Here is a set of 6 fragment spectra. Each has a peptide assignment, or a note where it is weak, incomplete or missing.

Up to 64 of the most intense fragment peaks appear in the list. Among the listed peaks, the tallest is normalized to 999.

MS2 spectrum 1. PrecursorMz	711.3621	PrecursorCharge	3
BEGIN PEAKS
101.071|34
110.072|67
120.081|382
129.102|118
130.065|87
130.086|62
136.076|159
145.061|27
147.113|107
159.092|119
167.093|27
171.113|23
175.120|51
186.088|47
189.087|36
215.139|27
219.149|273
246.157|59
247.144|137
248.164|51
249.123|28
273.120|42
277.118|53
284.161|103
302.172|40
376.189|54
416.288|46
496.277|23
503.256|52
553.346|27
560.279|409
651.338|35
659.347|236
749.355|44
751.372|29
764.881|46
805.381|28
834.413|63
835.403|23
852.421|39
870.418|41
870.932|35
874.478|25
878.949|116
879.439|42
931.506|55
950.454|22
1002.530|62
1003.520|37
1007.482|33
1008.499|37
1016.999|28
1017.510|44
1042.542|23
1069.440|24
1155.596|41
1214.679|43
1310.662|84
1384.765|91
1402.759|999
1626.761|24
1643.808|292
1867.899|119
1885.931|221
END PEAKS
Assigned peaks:
147.113: y1 +K
416.288: y4 +GVI
553.346: y5 +H
931.506: y8 +PSH(+57.02)
1310.662: y11 +HNQ
1643.808: y14 +DFA
878.949: y15(2+) +I
1885.931: y16 +E
1016.999: y17(2+) +F
247.144: b2 +VF
376.189: b3 +E
751.372: b6 +IDF
129.102: y1-H2O
130.086: y1-NH3
1042.542: y9-NH3
1155.596: y10-H2O
1626.761: y14-NH3
1867.899: y16-H2O
1008.499: y17-NH3(2+)
219.149: a2
101.071: immonium Q
110.072: immonium H
120.081: immonium F
Matches:
- VFEIDFAHNQPSH(+57.02)HGVIK [moderate]

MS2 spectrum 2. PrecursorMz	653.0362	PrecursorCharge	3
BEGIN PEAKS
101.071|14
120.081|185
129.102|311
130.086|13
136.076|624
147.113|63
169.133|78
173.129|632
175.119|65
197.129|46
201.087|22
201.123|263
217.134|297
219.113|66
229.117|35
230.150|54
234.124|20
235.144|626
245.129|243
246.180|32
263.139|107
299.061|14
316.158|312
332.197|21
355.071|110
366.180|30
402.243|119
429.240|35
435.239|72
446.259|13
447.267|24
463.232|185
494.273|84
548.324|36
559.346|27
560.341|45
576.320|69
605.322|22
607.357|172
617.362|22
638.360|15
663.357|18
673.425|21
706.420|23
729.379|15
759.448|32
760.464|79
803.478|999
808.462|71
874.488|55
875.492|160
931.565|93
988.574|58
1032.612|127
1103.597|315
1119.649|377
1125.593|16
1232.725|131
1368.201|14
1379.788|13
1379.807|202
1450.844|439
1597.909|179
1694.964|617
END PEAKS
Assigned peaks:
175.119: y1 +R
494.273: y4 +TFA
607.357: y5 +L
706.420: y6 +V
803.478: y7 +P
402.243: y7(2+)
931.565: y8 +K
1032.612: y9 +T
1119.649: y10 +S
1379.807: y12 +FL
1450.844: y13 +A
1597.909: y14 +F
1694.964: y15 +P
263.139: b2 +YV
245.129: b2-H2O
235.144: a2
332.197: a3
169.133: VP-CO internal
173.129: LS-CO internal
197.129: VP internal
201.123: LS internal
219.113: FA internal
230.150: TK internal
366.180: FAF internal
463.232: PFAF internal
576.320: PFAFL internal
120.081: immonium F
136.076: immonium Y
Matches:
- YVPFAFLSTKPVLTFAR [very high]
Monoisotopic mass: 1956.0873 Da
Cleavages seen: 12 of 16

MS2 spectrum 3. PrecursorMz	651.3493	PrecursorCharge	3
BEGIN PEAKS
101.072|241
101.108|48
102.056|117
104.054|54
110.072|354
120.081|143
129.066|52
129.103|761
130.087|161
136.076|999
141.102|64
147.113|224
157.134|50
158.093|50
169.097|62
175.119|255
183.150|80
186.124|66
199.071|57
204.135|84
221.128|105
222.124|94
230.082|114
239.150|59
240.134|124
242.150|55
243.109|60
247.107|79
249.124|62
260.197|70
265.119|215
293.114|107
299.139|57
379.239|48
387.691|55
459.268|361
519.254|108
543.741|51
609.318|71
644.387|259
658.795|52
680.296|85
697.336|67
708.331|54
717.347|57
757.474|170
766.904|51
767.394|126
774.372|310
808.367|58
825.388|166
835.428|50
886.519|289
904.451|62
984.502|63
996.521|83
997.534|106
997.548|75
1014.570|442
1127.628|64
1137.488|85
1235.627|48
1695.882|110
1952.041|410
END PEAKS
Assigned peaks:
175.119: y1 +R
459.268: y4 +GNI
644.387: y5 +K(+57.02)
757.474: y6 +L
379.239: y6(2+)
886.519: y7 +E
1014.570: y8 +Q
766.904: y12(2+)
1695.882: y13 +Y
697.336: b5
825.388: b6 +Q
158.093: y1-NH3
997.548: y8-NH3
239.150: b2-H2O
240.134: b2-NH3
680.296: b5-NH3
808.367: b6-NH3
767.394: b12-NH3(2+)
101.108: a1
1952.041: precursor
242.150: QI internal
243.109: NQ internal
519.254: YNQI internal
101.072: immonium Q
102.056: immonium E
136.076: immonium Y
Matches:
- KQYYNQIQELK(+57.02)GNIR [moderate]

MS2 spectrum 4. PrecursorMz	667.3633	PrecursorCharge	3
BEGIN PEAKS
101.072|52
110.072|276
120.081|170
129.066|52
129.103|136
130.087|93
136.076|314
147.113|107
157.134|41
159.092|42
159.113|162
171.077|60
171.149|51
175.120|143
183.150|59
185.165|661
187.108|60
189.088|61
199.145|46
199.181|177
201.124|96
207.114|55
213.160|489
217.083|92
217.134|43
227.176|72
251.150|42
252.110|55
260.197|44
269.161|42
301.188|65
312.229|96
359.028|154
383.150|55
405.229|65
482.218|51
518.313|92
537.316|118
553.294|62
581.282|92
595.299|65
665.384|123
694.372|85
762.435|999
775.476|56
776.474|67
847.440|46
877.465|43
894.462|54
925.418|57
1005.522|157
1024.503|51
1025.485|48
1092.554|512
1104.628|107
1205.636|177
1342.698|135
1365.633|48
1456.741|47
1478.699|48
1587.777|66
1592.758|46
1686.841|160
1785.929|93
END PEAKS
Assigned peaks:
175.120: y1 +R
405.229: y3 +MV
518.313: y4 +L
665.384: y5 +F
762.435: y6 +P
877.465: y7 +D
1005.522: y9 +GA
1092.554: y10 +S
1205.636: y11 +L
1342.698: y12 +H
1456.741: y13 +N
1587.777: y14 +M
1686.841: y15 +V
1785.929: y16 +V
213.160: b2 +VL
312.229: b3 +V
251.150: y4-NH3(2+)
185.165: a2
101.072: GA-CO internal
129.066: GA internal
171.149: VV-CO internal
199.145: VV internal
201.124: LS internal
252.110: NH internal
383.150: MNH internal
482.218: VMNH internal
110.072: immonium H
120.081: immonium F
Matches:
- VLVVMNHLSGADPFLMVR via the M+2 peak [very high]
Monoisotopic mass: 1997.0591 Da
Cleavages seen: 14 of 17

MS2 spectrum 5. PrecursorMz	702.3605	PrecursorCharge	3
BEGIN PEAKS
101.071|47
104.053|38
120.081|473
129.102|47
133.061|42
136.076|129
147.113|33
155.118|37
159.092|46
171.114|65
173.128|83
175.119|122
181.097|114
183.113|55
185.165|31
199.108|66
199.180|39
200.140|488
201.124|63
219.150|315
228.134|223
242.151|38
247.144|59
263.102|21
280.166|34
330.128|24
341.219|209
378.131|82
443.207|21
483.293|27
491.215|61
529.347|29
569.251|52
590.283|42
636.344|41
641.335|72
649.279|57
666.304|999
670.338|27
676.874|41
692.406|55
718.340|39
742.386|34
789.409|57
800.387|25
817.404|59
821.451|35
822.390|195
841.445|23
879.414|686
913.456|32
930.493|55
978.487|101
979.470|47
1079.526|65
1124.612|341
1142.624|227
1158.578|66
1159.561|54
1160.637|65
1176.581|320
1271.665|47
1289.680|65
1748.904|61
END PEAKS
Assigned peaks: none made
Matches: unidentified

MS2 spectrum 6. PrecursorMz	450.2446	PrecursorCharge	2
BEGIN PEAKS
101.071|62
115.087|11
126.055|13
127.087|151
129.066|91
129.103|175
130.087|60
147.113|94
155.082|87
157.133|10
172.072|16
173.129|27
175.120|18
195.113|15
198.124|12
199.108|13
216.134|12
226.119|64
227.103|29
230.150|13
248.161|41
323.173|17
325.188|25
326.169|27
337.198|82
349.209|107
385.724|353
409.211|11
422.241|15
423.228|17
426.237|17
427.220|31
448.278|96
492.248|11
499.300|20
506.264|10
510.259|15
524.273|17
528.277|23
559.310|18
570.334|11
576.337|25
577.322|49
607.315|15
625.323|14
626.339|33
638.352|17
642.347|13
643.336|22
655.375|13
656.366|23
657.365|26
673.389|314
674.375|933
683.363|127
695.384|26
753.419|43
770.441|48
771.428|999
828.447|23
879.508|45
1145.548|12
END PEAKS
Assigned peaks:
147.113: y1 +K
248.161: y2 +T
349.209: y3 +T
448.278: y4 +V
577.322: y5 +Q(+0.98)
674.375: y6 +P
771.428: y7 +P
828.447: y8 +G
129.066: b2 +AG
226.119: b3 +P
323.173: b4 +P
129.103: y1-H2O
130.087: y1-NH3
230.150: y2-H2O
559.310: y5-H2O
656.366: y6-H2O
753.419: y7-H2O
101.071: a2
198.124: a3
127.087: GP-CO internal
155.082: GP internal
195.113: PP internal
199.108: PQ(+0.98)-CO internal
227.103: PQ(+0.98) internal
326.169: PQ(+0.98)V internal
423.228: PPQ(+0.98)V internal
427.220: PQ(+0.98)VT internal
524.273: PPQ(+0.98)VT internal
625.323: PPQ(+0.98)VTT internal
Matches:
- AGPPQ(+0.98)VTTK [very low]
- AGPPQVTTK via the M+1 peak [very low]

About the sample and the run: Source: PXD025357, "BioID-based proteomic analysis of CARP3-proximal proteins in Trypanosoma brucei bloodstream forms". The sample was obtained from Trypanosoma brucei. The sample was digested using trypsin. What were the spectra measured on? Q Exactive. The peak lists were processed by MaxQuant, which moves fragments of known charge to their 1+ m/z.